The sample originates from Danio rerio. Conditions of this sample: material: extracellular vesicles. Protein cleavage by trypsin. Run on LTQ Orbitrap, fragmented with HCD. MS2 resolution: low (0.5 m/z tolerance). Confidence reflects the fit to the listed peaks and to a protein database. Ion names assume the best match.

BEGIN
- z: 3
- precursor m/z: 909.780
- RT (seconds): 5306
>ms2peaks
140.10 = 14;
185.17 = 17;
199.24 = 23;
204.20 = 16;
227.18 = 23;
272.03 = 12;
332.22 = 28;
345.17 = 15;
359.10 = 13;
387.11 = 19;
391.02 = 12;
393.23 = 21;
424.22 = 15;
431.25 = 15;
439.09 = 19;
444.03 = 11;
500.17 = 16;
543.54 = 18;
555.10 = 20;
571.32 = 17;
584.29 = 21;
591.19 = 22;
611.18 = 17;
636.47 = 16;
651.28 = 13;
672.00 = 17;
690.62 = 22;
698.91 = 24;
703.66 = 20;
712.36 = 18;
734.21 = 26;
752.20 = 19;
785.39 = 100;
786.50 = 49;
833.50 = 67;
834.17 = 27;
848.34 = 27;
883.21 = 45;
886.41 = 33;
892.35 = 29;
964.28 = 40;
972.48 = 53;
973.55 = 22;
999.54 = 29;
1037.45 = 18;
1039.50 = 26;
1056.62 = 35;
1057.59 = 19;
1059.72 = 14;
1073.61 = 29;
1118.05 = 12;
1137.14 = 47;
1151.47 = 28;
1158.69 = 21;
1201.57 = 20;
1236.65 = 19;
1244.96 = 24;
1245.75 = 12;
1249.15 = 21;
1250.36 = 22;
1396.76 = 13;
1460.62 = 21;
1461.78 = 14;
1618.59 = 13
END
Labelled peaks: 332.22 -> y2, 431.25 -> y3, 785.39 -> y6, 393.23 -> y6²⁺, 886.41 -> y7, 999.54 -> y8, 1056.62 -> y9, 1460.62 -> y13, 1249.15 -> y22²⁺, 833.50 -> y22³⁺, 1039.50 -> y9-NH3, 439.09 -> b4-H2O, 964.28 -> b8 or y17²⁺, 786.50 -> y6 isotope, 1057.59 -> y9 isotope, 1461.78 -> y13 isotope
Proposed peptides:
1. ETPEC(+57.02)LAYFGVSESTGLTPEQVK(+57.02)K, 0.20
2. ETPEC(+57.02)LAYFGVSESTGLTPEQVKK(+57.02), 0.20
Measured neutral mass: 2726.318 Da